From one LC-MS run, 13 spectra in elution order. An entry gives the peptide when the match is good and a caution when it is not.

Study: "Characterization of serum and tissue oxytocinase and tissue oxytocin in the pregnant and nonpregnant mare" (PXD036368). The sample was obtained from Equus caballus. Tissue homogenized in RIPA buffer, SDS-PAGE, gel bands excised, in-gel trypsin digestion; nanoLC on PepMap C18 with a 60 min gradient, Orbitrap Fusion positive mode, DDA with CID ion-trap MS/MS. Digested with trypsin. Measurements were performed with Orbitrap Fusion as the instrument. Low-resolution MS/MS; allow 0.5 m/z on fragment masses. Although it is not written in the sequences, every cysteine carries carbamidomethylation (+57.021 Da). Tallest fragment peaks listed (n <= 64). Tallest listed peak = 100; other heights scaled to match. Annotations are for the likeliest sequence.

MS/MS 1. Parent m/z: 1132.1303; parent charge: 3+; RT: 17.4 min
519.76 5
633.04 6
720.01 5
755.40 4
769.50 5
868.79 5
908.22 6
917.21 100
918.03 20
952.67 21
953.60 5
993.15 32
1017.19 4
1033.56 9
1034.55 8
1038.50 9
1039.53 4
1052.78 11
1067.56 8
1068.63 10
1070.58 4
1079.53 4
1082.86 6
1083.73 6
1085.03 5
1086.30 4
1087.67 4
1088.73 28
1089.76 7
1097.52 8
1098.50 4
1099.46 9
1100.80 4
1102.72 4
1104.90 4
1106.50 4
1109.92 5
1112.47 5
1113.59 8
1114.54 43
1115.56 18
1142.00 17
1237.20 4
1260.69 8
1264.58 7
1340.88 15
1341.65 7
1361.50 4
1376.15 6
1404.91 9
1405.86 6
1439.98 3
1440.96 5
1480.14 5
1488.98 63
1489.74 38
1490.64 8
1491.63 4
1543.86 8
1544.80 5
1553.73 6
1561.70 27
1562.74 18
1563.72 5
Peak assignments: y10²⁺ (519.76); y12²⁺ (633.04); y15²⁺ (755.40); y7 (769.50); y18²⁺ (917.21); y19²⁺ (952.67); y30³⁺ (993.15); y20²⁺ (1017.19); y10 (1038.50); y10 M+1 (1039.53); y21²⁺ (1052.78); y25²⁺ (1260.69); y12 (1264.58); y26²⁺ (1340.88); b14 (1361.50); y27²⁺ (1376.15); y28²⁺ (1404.91); y30²⁺ (1488.98); b16 (1561.70); b16 M+1 (1562.74)
Call: GACEPAGACSEEAAEAPPEASSPEPGDSHEDGPK picked at isotope +1 (99%)
Calculated mass: 3392.3681 Da; Matched intensity: 48%; Cleavages seen: 13 of 33

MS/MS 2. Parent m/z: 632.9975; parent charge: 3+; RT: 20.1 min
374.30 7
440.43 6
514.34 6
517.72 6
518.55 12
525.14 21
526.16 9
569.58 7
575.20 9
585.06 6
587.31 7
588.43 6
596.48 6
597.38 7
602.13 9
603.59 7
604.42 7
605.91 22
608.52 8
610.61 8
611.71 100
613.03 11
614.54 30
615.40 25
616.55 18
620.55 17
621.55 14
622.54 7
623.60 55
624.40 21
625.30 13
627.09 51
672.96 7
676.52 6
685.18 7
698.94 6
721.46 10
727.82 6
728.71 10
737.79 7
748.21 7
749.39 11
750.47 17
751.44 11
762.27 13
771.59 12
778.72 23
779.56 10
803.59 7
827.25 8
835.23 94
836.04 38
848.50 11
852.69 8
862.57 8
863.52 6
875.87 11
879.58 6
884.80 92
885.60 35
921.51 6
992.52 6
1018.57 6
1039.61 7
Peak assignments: y3 (374.30); y9²⁺ (525.14); y11²⁺ (611.71); prec-H2O³⁺ (627.09); y13²⁺ (728.71); b14²⁺ (762.27); y14²⁺ (778.72); y15²⁺ (835.23); b8 (848.50); b16²⁺ or y16-H2O²⁺ (875.87); y7 (879.58); y16²⁺ (884.80); b10 (1018.57)
Call: KVLTSFGDAVKN[Deamidated]M[Oxidation]DNLK (85%); else KVLTSFGDAVKNM[Oxidation]DN[Deamidated]LK (10%)
Calculated mass: 1895.9663 Da; Precursor error: +2.3 ppm; Matched intensity: 43%; Cleavages seen: 8 of 16

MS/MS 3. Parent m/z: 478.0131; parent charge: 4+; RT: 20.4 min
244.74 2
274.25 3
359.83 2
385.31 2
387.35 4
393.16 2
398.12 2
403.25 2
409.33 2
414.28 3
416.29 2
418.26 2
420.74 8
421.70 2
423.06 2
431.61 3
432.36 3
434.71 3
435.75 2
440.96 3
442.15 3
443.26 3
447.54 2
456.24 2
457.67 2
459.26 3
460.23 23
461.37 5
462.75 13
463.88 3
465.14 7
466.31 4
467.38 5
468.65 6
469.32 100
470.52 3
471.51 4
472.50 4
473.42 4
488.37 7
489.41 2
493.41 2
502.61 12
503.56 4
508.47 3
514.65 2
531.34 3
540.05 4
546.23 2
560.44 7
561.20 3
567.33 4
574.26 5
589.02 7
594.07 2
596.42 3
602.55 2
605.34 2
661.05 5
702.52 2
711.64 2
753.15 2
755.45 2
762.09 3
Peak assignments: y2 (274.25); y3 (387.35); y4 (488.37); y4 M+1 (489.41); b13-H2O³⁺ or b13-NH3³⁺ (502.61)
Call: LVHVQKWN[Deamidated]GQETTLVR (75%); else LVHVQ[Deamidated]KWNGQETTLVR (5%); else LVHVQKWNGQ[Deamidated]ETTLVR (5%)
Taxon: Equus caballus

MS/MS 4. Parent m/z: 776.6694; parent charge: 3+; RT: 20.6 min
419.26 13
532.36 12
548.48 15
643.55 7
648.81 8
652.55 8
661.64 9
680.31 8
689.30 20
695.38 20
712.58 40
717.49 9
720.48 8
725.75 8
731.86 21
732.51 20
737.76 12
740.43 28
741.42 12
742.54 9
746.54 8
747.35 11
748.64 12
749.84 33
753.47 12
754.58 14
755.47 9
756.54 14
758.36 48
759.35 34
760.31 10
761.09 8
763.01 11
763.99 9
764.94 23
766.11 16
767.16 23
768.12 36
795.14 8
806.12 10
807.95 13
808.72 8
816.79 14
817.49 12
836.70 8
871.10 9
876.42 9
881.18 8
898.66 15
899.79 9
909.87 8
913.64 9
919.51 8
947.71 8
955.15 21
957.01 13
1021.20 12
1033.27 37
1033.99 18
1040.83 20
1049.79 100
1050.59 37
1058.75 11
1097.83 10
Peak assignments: y3 (419.26); y4 (532.36); b12²⁺ (652.55); a7 or b18³⁺ (689.30); y5 (695.38); y13²⁺ (806.12); b15²⁺ (816.79); b16²⁺ (898.66); b17²⁺ (955.15); y17²⁺ (1021.20); b18²⁺ (1033.27); y18²⁺ (1049.79); b19²⁺ (1097.83)
Call: TQGEGDERAETEEEAYLRED picked at isotope +1 (98%)
Calculated mass: 2325.9833 Da; Matched intensity: 28%; Cleavages seen: 9 of 19; Taxon: Equus caballus

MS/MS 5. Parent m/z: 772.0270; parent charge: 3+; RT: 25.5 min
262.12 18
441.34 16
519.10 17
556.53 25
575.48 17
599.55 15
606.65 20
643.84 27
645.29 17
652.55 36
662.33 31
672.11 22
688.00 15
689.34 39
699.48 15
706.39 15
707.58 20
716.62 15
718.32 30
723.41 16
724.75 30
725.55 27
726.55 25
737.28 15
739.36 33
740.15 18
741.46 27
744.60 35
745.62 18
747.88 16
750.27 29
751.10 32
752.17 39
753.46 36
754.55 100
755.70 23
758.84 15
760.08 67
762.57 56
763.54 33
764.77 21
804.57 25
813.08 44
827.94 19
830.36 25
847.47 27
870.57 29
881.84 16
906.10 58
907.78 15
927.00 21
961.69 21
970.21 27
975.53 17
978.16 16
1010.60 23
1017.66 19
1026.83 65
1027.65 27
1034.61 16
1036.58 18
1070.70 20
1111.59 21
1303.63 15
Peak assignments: y2 (262.12); y9²⁺ (556.53); b5 (575.48); b12²⁺ (652.55); b6 (689.34); y6 (718.32); b13-H2O²⁺ (724.75); y14²⁺ (813.08); y7-NH3 (830.36); y7 (847.47); b16²⁺ (906.10); y16²⁺ (927.00); b17²⁺ (970.21); y8 (1010.60); b18-H2O²⁺ (1017.66); b18²⁺ (1026.83); y9 (1111.59); b12 (1303.63)
Call: ISM[Oxidation]INNPSDDVTYENTQISR picked at isotope +1 (90%)
Calculated mass: 2312.0591 Da; Matched intensity: 32%; Cleavages seen: 10 of 19; Taxon: Equus caballus

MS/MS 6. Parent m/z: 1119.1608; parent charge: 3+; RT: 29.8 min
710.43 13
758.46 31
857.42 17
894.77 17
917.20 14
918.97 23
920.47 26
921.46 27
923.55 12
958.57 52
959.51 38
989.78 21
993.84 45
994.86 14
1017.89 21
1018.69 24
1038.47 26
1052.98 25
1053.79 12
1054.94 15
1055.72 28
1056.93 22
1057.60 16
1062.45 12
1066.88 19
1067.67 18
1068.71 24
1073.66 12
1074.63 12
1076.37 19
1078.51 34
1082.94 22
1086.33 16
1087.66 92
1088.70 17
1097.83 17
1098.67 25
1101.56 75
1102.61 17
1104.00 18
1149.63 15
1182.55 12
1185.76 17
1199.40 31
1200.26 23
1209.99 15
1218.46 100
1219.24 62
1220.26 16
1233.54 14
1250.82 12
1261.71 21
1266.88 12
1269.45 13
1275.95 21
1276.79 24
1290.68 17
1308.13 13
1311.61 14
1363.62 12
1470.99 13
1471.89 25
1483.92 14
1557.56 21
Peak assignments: y8 (758.46); y9 (857.42); b8 (920.47); y10 (958.57); y10 M+1 (959.51); y19²⁺ (1018.69); y11 (1057.60); y20²⁺ (1082.94); b21²⁺ (1199.40); y23²⁺ (1218.46); y13 (1261.71); y25²⁺ (1311.61); b24²⁺ (1363.62); y28²⁺ (1483.92); y29²⁺ (1557.56)
Call: IEFDNDADPSSESKEDQ[Deamidated]WM[Oxidation]GVTVQSQGPGGK (85%)
Calculated mass: 3354.4470 Da; Precursor error: +4.0 ppm; Matched intensity: 29%; Cleavages seen: 12 of 30; Taxon: Equus caballus

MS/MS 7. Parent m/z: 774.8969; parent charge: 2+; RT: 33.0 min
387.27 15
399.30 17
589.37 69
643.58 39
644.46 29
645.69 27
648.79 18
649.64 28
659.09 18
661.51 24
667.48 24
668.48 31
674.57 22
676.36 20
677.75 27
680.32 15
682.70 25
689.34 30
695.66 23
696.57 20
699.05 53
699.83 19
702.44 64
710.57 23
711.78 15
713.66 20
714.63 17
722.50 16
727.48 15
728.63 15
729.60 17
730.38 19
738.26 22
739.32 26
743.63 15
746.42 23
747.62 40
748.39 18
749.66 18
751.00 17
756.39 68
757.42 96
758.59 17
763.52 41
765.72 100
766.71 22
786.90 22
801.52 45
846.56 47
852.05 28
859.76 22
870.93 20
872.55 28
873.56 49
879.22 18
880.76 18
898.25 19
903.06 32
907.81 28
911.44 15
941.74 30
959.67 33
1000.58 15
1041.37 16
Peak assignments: y5 (589.37); b6 (676.36); y6 (702.44); prec-H2O²⁺ (765.72); y7 (801.52); b8 (846.56); y8 (872.55); b9 (959.67); y9 (1000.58)
Call: ALSEFQAVLNQGDR picked at isotope +1 (99%)
Calculated mass: 1546.7740 Da; Matched intensity: 23%; Cleavages seen: 5 of 13

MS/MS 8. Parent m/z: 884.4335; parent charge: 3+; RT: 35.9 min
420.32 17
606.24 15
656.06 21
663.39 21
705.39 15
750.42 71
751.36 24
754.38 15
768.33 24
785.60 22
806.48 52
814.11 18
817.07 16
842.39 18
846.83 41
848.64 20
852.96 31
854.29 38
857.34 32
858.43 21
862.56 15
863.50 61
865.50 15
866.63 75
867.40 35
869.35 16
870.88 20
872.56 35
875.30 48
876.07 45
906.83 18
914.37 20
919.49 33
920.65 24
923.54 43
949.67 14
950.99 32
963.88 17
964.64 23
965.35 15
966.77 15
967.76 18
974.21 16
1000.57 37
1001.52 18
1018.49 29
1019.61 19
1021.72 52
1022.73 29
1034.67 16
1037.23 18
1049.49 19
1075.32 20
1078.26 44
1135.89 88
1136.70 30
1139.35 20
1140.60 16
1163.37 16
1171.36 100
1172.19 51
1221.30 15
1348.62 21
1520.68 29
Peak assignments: y7 (705.39); y8 (806.48); y22³⁺ (814.11); y23³⁺ (846.83); b15²⁺ (866.63); y16²⁺ (906.83); b16-H2O²⁺ (914.37); y9 (919.49); y9 M+1 (920.65); b16²⁺ (923.54); y17²⁺ (963.88); b17²⁺ (974.21); y10 (1018.49); y10 M+1 (1019.61); y18²⁺ (1021.72); b19²⁺ (1075.32); y19²⁺ (1078.26); y20²⁺ (1135.89); y21²⁺ (1171.36)
Call: NPVADIDNCM[Oxidation]PFDKVITTTGSAIR (80%); else NPVADIDNCMP[Oxidation]FDKVITTTGSAIR (5%)
Taxon: Equus caballus

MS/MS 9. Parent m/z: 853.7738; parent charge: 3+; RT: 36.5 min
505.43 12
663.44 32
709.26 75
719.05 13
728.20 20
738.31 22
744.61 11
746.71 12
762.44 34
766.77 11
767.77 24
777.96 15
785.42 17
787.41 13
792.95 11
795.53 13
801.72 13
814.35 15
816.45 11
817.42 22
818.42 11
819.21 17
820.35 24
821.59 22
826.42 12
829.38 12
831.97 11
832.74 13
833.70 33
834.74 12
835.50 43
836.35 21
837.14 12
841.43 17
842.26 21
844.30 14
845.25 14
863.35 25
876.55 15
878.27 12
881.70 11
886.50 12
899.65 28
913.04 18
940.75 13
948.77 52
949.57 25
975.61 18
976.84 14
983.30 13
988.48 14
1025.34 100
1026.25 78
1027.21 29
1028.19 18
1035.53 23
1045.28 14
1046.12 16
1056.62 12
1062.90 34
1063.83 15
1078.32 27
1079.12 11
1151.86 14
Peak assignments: no assignments
Call: not identified

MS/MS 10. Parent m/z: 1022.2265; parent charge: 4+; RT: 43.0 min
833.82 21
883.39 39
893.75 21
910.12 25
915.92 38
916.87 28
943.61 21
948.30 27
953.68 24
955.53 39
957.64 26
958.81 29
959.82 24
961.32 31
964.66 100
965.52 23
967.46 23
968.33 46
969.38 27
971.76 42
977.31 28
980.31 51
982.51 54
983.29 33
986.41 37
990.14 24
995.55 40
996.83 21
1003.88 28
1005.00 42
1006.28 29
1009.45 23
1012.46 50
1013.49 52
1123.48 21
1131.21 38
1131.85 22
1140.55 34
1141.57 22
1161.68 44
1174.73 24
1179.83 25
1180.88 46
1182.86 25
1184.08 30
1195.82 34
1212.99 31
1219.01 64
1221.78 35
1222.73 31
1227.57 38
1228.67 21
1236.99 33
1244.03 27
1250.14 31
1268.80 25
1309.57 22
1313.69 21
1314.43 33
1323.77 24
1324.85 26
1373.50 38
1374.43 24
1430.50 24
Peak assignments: b15²⁺ (893.75); y8 (955.53); b16²⁺ (957.64); y19²⁺ (964.66); y9 (1012.46); y11-NH3 (1123.48); y11 (1140.55); y11 M+1 (1141.57); b21²⁺ (1221.78); y12 (1227.57); y12 M+1 (1228.67); b22²⁺ (1250.14); b24²⁺ (1373.50)
Call: VTAYLCGHDHNLQYLQDENGIGFVLSGAGNFM[Oxidation]DPSTK picked at isotope +1 (75%); else VTAYLCGHDHNLQYLQDENGIGFVLSGAGNFMDP[Oxidation]STK picked at isotope +1 (10%)
Taxon: Equus caballus

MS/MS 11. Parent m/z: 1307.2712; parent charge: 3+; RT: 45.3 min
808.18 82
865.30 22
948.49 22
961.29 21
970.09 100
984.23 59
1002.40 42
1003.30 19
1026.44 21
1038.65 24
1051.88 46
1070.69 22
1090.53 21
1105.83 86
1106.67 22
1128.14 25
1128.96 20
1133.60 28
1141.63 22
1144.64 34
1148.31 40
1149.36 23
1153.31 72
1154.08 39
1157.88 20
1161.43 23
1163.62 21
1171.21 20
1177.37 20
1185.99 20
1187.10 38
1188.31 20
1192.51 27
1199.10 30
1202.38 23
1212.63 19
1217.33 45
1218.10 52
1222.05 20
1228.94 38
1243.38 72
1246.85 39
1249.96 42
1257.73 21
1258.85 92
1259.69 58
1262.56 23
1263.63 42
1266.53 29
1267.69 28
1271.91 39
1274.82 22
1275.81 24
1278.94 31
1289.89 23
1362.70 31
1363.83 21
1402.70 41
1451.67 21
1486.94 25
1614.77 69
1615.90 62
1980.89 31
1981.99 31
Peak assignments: y17²⁺ (808.18); y9 (948.49); y20²⁺ (970.09); y21²⁺ (1051.88); b21²⁺ (1153.31); y12 (1161.43); a11 (1163.62); y23-H2O²⁺ (1171.21); b22-H2O²⁺ (1192.51); y13 or b23²⁺ (1258.85); b13 (1362.70); b13 M+1 (1363.83); y15 (1402.70); y17 (1614.77); y17 M+1 (1615.90); b18 (1980.89); b18 M+1 (1981.99)
Call: GLAPLHWADDDGNPTEQYPLNPN[Deamidated]GSPGGVAGLCSLDGR picked at isotope +1 (60%)

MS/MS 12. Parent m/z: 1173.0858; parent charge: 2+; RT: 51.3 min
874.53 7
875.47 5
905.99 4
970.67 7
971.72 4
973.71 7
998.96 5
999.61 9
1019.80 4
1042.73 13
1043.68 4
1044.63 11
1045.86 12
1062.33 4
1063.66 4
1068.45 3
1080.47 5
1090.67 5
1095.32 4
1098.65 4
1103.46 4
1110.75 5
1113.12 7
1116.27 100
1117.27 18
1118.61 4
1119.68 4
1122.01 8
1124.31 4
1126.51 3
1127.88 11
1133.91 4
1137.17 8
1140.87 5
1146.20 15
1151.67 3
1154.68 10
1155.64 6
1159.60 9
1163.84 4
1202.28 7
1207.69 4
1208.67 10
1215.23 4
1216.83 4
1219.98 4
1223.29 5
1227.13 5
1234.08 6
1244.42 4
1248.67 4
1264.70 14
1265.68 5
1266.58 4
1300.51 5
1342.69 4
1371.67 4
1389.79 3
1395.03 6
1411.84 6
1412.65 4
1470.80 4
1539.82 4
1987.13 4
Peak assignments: y7 (874.53); y7 M+1 (875.47); y17²⁺ (970.67); y8 (973.71); y19²⁺ (1042.73); y9 (1044.63); b10-NH3 (1063.66); b10 (1080.47); y20²⁺ (1116.27); b11-H2O (1119.68); y10 (1207.69); y11 (1264.70); y11 M+1 (1265.68); b12 (1300.51); b13 (1371.67); y12 (1411.84); y12 M+1 (1412.65); b14 (1470.80); y13 (1539.82); b18 (1987.13)
Call: IFSGPSSEQFGYAVQQFLNPK picked at isotope +1 (99%)
Calculated mass: 2343.1535 Da; Matched intensity: 46%; Cleavages seen: 11 of 20; Taxon: Equus caballus

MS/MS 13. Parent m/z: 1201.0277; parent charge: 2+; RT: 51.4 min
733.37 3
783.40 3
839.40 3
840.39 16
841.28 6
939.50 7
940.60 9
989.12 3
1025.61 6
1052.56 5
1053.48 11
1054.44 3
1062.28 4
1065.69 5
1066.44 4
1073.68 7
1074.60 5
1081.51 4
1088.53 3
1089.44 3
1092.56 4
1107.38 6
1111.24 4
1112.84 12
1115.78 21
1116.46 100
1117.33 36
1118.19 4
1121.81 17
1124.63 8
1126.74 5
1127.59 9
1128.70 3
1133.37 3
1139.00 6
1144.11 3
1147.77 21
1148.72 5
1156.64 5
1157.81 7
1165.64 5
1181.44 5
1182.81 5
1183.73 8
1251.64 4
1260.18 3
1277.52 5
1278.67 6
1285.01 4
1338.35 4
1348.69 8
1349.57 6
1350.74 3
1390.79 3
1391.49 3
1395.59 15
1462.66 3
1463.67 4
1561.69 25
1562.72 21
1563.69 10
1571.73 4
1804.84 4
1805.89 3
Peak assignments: y7 (783.40); y8 (840.39); y8 M+1 (841.28); y9 (939.50); y10 (1053.48); y10 M+1 (1054.44); b8 (1092.56); y11 (1124.63); b10 (1277.52); b11 (1348.69); b11 M+1 (1349.57); b12 (1462.66); b13 (1561.69); b13 M+1 (1562.72); y15 (1571.73); b15 (1804.84); b15 M+1 (1805.89)
Call: IYINYYDM[Oxidation]NAANVGWN[Deamidated]GSTFA (85%)
Calculated mass: 2400.0369 Da; Precursor error: +1.7 ppm; Matched intensity: 25%; Cleavages seen: 8 of 20; Taxon: Equus caballus